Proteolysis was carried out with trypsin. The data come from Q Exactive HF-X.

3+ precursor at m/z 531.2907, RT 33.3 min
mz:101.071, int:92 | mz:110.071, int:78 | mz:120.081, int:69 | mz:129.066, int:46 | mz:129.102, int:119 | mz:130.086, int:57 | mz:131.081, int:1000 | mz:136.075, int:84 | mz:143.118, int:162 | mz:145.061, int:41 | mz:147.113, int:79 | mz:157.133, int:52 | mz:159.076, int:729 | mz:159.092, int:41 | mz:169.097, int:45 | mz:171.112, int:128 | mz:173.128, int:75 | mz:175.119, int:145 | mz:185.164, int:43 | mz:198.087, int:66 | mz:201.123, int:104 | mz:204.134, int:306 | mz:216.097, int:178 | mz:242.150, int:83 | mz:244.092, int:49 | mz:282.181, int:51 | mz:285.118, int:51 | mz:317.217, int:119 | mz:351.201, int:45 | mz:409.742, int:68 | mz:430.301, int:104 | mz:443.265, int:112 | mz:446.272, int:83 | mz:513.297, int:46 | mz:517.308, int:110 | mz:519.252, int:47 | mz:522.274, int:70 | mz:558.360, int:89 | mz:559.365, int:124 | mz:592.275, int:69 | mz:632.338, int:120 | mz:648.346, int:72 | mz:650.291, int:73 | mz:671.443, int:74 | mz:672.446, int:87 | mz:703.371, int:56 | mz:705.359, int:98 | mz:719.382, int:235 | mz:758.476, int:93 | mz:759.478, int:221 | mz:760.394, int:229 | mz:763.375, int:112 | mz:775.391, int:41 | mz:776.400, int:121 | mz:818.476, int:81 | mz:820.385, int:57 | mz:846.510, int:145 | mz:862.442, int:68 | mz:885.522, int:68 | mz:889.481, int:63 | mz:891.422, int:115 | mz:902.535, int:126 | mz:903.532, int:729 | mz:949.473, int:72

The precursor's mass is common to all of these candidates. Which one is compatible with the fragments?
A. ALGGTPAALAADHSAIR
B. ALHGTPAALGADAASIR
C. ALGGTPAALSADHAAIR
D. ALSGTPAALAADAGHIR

B, sequence ALHGTPAALGADAASIR.

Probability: 99%
Fragment assignments: immonium H (110.07) | a2 (157.13) | y1 (175.12) | y4 (446.27) | y5 (517.31) | y6 (632.34) | b7 (648.35) | y7 (703.37) | b8 (719.38) | y8 (760.39) | b10 (889.48)
Apparently also in the isolation window: SAGSSIQLLGK, 2+, precursor 530.80. Ions: y1 (147.11) | b2 (159.08) | y2 (204.13) | b3 (216.10) | y3 (317.22) | y4 (430.30) | y5 (558.36) | y6 (671.44) | y7 (758.48) | y9 (902.54)